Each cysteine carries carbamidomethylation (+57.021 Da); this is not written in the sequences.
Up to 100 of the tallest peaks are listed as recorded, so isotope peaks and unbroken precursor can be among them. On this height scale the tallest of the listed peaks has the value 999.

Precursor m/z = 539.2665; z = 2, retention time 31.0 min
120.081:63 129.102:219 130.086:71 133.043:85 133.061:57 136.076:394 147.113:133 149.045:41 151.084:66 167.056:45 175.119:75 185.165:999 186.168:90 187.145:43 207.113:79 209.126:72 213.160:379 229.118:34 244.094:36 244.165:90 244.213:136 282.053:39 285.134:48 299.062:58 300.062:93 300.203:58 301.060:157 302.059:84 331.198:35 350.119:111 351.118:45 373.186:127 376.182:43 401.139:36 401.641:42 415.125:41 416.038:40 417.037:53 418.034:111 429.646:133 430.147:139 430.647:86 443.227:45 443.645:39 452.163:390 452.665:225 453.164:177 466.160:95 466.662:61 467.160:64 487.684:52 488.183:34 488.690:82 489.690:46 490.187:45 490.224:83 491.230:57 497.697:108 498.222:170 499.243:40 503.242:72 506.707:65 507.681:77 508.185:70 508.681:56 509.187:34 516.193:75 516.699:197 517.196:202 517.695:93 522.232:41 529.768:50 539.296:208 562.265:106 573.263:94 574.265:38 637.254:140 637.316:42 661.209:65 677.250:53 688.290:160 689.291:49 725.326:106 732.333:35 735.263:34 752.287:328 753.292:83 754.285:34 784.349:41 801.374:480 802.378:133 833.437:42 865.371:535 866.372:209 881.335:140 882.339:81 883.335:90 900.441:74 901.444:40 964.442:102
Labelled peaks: 129.102 -> y1-H2O+, 130.086 -> y1-NH3+, 147.113 -> y1+, 185.165 -> a2+, 186.168 -> a2+ iso1, 213.160 -> b2+, 376.182 -> y3+, 490.224 -> y4+, 491.230 -> y4+ iso1, 573.263 -> y5-CH4SO+, 574.265 -> y5-CH4SO+ iso1, 688.290 -> y6-CH4SO+, 689.291 -> y6-CH4SO+ iso1, 735.263 -> y6-NH3+, 752.287 -> y6+, 753.292 -> y6+ iso1, 801.374 -> y7-CH4SO+, 802.378 -> y7-CH4SO+ iso1, 865.371 -> y7+, 866.372 -> y7+ iso1, 900.441 -> y8-CH4SO+, 901.444 -> y8-CH4SO+ iso1, 964.442 -> y8+
First choice: IVIDM[+15.9949]NNDK (0.99)
Monoisotopic mass: 1076.5172 Da
Share of listed intensity explained: 40%
Backbone bonds with an ion: 6 of 8
Species: Entamoeba histolytica
Residues whose order the peaks leave open: D4-M5, N7-D8

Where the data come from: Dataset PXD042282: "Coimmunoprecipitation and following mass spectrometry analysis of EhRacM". Organism: Entamoeba histolytica HM-1:IMSS. Sample conditions: strain: HM-1:IMSS; material: trophozoites; genotype: empty vector (pEhEx-HA mock); treatment: DSP crosslinking; medium: BIS medium; extract: anti-HA co-immunoprecipitation eluate. Proteins were digested with trypsin. Data were collected on Orbitrap Fusion Lumos.